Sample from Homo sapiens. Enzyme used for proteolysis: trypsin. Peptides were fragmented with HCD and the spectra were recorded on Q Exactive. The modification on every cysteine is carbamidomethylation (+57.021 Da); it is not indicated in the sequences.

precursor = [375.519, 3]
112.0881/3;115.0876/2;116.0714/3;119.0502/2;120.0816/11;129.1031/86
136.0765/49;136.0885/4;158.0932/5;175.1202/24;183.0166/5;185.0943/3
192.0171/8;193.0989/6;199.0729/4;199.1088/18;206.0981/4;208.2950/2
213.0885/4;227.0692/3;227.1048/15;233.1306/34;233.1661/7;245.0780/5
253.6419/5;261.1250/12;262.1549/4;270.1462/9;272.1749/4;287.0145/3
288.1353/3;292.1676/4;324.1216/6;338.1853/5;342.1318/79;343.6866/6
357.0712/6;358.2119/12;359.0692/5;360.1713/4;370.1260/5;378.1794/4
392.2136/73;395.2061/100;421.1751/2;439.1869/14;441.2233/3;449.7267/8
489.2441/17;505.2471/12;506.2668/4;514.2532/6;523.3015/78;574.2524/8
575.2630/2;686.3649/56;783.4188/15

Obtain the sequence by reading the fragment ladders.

The precursor is at m/z 375.519, its charge is 3+, and its neutral mass is 1123.535 Da.

We read the y series from the C-terminus, starting from water plus a proton (19.018):
y1 175.1202: +156.1024 = R
y2 338.1853: +163.0651 = Y
y3 395.2061: +57.0208 = G
y4 523.3015: +128.0954 = K
y5 686.3649: +163.0634 = Y
y6 783.4188: +97.0539 = P
Subtract the last y ion from the whole peptide (MH+): 341.12 = a gap, left open

b series from the N-terminal end, starting value H+ (1.007):
b2 227.1048: +226.0975 = a gap that may be E + P (this step gives no order)
b3 342.1318: +115.0270 = D
b4 439.1869: +97.0551 = P

So far the sequence reads [226.0975 Da]DPYKGYR, with masses in place of the unread parts.

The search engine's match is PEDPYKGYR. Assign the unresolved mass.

226.0975 = PE (calculated 226.095)
The peptide's calculated mass is 1123.530 Da.

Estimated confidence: 99%
Interpreted peaks:
m/z 175.12: y1
m/z 338.19: y2
m/z 395.21: y3
m/z 523.30: y4
m/z 262.15: y4^2
m/z 686.36: y5
m/z 343.69: y5^2
m/z 783.42: y6
m/z 392.21: y6^2
m/z 449.73: y7^2
m/z 514.25: y8^2
m/z 227.10: b2
m/z 342.13: b3
m/z 439.19: b4
m/z 158.09: y1-NH3
m/z 378.18: y3-NH3
m/z 253.64: y4-NH3^2
m/z 505.25: y8-H2O^2
m/z 324.12: b3-H2O
m/z 421.18: b4-H2O
m/z 199.11: a2
m/z 185.09: int(DP-CO)
m/z 213.09: int(DP)
m/z 227.07: int(ED-H2O)
m/z 233.13: int(PY-CO)
m/z 245.08: int(ED)
m/z 261.13: int(PY)
m/z 292.17: int(YK)
m/z 112.09: Imm-R-NH3
m/z 136.08: Imm-Y